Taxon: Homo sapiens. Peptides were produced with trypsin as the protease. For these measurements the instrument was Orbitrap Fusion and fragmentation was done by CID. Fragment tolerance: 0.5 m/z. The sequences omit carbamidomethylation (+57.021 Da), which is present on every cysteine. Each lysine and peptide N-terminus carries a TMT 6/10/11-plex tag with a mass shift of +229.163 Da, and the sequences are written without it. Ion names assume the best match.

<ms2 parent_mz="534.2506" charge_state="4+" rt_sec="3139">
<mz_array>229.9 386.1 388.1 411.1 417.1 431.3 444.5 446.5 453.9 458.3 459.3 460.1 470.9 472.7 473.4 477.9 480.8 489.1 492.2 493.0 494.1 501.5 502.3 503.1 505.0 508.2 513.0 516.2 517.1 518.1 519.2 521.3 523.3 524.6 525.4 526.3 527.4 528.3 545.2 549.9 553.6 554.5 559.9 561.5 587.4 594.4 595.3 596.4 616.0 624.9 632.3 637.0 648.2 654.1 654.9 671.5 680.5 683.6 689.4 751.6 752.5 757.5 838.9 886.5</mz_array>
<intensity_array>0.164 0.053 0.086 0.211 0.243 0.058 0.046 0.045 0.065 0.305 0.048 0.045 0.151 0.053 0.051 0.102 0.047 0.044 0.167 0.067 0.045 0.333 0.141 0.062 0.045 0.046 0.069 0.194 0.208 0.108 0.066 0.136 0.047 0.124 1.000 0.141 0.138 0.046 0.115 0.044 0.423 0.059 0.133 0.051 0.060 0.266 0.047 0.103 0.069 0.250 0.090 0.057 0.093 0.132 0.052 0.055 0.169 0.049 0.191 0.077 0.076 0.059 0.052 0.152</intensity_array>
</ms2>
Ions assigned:
m/z 458.3: y4
m/z 229.9: y4^2
m/z 545.2: y5
m/z 632.3: y6
m/z 596.4: y11^2
m/z 624.9: y12^2
m/z 417.1: y12^3
m/z 689.4: y13^2
m/z 431.3: b2
m/z 594.4: b3
m/z 757.5: b4
m/z 886.5: b5
m/z 683.6: b10^2
m/z 501.5: b11^3
m/z 838.9: b13^2
m/z 559.9: b13^3
m/z 680.5: y13-H2O^2
m/z 459.3: y4+i
m/z 595.3: b3+i
Peptide: SNYYEGPHTSHSSPADR 99%
Modifications: only the fixed ones
Elemental formula: C88[13C]4H133N26[15N]O32
Calculated monoisotopic mass: 2132.9714 Da
Intensity explained: 36%
Cleavages seen: 9 of 16
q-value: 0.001
Stretches of unproven order: S1-N2, P7-S10, P14-R17